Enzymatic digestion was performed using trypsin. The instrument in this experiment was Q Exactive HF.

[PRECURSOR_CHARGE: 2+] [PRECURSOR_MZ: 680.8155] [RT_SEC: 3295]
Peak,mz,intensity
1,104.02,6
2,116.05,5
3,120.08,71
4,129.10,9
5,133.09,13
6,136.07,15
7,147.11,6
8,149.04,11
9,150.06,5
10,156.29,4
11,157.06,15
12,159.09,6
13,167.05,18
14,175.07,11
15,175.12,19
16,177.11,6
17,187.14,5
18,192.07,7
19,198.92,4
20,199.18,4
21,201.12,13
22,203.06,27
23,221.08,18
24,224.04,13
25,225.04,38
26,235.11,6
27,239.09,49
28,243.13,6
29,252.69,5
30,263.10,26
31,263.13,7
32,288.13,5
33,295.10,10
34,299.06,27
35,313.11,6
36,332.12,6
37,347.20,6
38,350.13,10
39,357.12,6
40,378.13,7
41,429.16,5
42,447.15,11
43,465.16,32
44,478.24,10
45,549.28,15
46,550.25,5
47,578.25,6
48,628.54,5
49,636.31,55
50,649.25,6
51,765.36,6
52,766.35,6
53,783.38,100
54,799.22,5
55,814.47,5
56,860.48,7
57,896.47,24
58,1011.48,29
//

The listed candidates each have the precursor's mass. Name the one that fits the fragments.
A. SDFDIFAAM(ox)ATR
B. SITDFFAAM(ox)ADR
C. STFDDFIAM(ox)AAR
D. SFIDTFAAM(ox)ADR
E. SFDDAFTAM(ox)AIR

A: SDFDIFAAM(ox)ATR. The b and y ions that match come to 10 for A, 2 for B, 1 for C, 2 for D and 6 for E.

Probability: 0.99
Annotation: 120.08 F immonium | 175.07 a2 | 175.12 y1 | 203.06 b2 | 235.11 int(DF-CO) | 263.10 int(DF) | 332.12 b3-H2O | 347.20 y3 | 350.13 b3 | 378.13 int(DFD) | 447.15 b4-H2O | 465.16 b4 | 550.25 a5 | 578.25 b5 | 636.31 y6 | 765.36 y7-H2O | 766.35 y7-NH3 | 783.38 y7 | 896.47 y8 | 1011.48 y9